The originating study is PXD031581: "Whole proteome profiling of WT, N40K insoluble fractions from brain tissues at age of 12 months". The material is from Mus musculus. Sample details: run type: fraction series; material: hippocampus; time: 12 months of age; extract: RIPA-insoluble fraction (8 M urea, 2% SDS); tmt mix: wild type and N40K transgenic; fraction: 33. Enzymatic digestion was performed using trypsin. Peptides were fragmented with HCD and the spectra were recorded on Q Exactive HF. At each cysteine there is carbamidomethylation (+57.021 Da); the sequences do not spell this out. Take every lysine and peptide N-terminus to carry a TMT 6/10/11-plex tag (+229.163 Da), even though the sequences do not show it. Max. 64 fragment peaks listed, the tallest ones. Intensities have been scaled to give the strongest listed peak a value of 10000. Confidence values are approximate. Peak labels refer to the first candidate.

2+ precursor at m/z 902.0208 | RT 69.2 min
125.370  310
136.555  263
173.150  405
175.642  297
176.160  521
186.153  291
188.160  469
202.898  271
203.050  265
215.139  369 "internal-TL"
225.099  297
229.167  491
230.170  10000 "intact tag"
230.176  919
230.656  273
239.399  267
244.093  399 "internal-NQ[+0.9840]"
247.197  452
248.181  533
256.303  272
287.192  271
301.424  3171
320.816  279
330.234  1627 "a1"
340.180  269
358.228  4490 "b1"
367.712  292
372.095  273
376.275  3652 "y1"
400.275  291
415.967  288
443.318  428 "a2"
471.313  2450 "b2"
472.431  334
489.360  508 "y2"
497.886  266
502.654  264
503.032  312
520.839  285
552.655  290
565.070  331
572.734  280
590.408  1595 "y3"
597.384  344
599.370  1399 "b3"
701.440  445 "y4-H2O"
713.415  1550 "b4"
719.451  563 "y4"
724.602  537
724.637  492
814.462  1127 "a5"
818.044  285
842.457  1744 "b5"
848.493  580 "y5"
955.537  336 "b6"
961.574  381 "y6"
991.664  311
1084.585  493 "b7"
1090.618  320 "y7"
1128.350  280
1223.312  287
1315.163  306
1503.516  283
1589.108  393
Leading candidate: QIQNQ[+0.9840]LEETLK, probability 99%
Modifications: deamidation on Q5 | Elemental formula: C73[13C]8H137N17[15N]2O26 | Calculated mass: 1802.0191 Da | Bonds covered: 10 of 10 | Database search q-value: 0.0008 | From protein: BAR/IMD domain-containing adapter protein 2 (Baiap2, Q8BKX1) | Residues: 85-95